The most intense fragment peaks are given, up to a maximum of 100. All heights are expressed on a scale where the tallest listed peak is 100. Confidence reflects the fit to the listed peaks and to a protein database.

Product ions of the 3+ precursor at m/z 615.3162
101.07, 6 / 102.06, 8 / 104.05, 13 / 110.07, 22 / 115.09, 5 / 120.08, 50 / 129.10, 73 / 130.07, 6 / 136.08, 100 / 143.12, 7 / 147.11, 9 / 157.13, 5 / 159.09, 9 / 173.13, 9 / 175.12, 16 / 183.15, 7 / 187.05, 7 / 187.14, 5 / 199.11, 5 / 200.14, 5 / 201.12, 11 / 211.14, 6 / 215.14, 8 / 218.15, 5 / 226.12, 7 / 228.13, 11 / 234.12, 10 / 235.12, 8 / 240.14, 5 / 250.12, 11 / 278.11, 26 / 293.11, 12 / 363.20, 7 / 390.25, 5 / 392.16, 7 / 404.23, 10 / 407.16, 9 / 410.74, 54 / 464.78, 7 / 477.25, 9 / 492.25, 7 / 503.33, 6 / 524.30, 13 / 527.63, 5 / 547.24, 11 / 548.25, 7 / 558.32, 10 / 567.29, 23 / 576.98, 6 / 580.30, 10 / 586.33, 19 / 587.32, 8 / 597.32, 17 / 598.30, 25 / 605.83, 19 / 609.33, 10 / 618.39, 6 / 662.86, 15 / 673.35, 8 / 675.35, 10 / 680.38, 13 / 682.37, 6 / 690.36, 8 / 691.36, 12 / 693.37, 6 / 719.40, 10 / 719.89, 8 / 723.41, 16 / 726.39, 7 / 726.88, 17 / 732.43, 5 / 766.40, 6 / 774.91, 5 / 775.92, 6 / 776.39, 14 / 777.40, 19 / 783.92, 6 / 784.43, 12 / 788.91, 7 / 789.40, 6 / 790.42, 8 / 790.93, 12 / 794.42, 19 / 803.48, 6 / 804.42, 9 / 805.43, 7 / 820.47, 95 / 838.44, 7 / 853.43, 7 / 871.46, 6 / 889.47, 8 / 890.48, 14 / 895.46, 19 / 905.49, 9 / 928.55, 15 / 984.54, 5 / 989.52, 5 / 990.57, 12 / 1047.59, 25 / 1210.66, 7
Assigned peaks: y1 +R (175.12) | y3 +SK (390.25) | y4 +L (503.33) | y6 +GY (723.41) | y7 +P (820.47) | y7++ (410.74) | y9 +GL (990.57) | y10 +G (1047.59) | y10++ (524.30) | y11 +Y (1210.66) | y11++ (605.83) | y12++ +N (662.86) | y13++ +L (719.40) | y14++ +E (783.92) | b3 +GGY (278.11) | b4 +E (407.16) | y11-NH3++ (597.32) | y14-H2O++ (774.91) | a3 (250.12) | int(GGL) (228.13) | int(NYGG) (392.16) | imm E (102.06) | imm Y (136.08)
Rank 1: GGYELNYGGLPGYLSKR
Reliability: confident, 99%
Competing matches: none
Modified residues: none
Calculated mass: 1842.9264 Da
Precursor mass error: +0.2 ppm
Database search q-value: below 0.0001
Protein: Uncharacterized protein (Amuc_1743, B2UMK5)
Species: Akkermansia muciniphila
Neutral mass: 1842.927 Da
Order taken from the database: G1-Y3, G9-L10, G12-Y13, S15-K16

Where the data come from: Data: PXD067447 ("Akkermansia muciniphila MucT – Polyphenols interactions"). The sample was sourced from Akkermansia muciniphila ATCC BAA-835. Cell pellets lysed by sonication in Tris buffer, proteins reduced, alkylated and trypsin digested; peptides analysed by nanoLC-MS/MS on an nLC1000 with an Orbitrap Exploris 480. Experimental condition: strain: MucT (ATCC BAA-835); material: cells; medium: basal medium; treatment: vehicle control; time: 12 h. The enzyme used for digestion was trypsin. Instrument used: Orbitrap Exploris 480. Fragmentation used: HCD.